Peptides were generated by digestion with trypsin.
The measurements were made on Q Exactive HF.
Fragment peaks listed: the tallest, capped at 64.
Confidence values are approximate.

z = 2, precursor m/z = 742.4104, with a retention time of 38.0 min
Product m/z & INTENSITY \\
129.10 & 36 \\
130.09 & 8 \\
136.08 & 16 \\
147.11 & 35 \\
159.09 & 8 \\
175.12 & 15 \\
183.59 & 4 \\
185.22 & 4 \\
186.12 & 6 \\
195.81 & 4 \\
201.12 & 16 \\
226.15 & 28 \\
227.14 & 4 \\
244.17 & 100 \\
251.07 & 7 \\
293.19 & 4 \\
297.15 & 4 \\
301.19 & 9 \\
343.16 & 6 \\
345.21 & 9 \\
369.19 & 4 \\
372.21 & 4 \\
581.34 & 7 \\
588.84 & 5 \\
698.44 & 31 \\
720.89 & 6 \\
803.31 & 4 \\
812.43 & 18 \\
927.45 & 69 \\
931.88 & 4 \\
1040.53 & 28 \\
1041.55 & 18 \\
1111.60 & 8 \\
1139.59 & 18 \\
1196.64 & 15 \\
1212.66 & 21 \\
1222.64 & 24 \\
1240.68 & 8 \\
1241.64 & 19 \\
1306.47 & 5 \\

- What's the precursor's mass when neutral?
  (m/z − 1.00728) × 2 = 1482.806 Da.

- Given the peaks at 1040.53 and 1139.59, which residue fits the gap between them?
  The gap is 99.06, which matches valine (V), residue mass 99.07.

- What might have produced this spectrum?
  DINVRVDDIVTPK 99%

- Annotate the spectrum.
    244.17 y2
  927.45 b8
  129.10 y1-H2O
  147.11 y1
  1040.53 b9
  226.15 y2-H2O
  1222.64 b11-H2O
  1139.59 b10
  812.43 b7
  201.12 a2
  345.21 y3
  130.09 y1-NH3
  1111.60 a10
  343.16 b3
  227.14 y2-NH3

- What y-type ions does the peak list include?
  y1, y2 and y3.

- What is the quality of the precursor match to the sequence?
  The expected m/z is 742.4094, making the error +1.4 ppm.